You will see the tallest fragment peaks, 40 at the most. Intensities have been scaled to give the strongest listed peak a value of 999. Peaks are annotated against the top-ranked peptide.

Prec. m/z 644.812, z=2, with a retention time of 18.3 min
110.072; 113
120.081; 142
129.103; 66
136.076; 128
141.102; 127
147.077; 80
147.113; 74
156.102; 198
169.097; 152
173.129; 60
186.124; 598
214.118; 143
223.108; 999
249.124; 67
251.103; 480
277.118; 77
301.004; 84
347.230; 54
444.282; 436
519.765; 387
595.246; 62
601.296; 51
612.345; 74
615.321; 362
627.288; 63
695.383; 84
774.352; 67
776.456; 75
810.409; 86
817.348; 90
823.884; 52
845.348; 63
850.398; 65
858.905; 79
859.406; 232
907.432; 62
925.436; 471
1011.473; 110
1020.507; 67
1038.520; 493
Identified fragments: {"110.072": "H immonium", "129.103": "y1-18", "136.076": "Y immonium", "147.113": "y1", "223.108": "a2", "251.103": "b2", "347.230": "y2", "444.282": "y3", "519.765": "y8^2+", "601.296": "y9^2+", "695.383": "y5", "810.409": "y6", "817.348": "a7", "845.348": "b7", "907.432": "y7-18", "925.436": "y7", "1020.507": "y8-18", "1038.520": "y8"}
Candidate peptides:
1) SYLDDNHPK[Lactyl]K: 90%
Modifications: lactylation on K9; Calculated mass: 1287.6095 Da; Backbone bonds with an ion: 8 of 9; From protein: Aspartate aminotransferase (LOC113203372, A0A6J1RYE9); Measured neutral mass: 1287.609 Da; Order taken from the database: N6-H7

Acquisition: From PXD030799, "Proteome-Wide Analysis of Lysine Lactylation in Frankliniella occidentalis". In terms of species, the sample is from Frankliniella sp. BIOUG14947-G11. The sample: material: whole insect; extract: anti-lactyllysine immunoaffinity enrichment. Proteolysis: trypsin. Instrument = Q Exactive HF; fragmentation = HCD.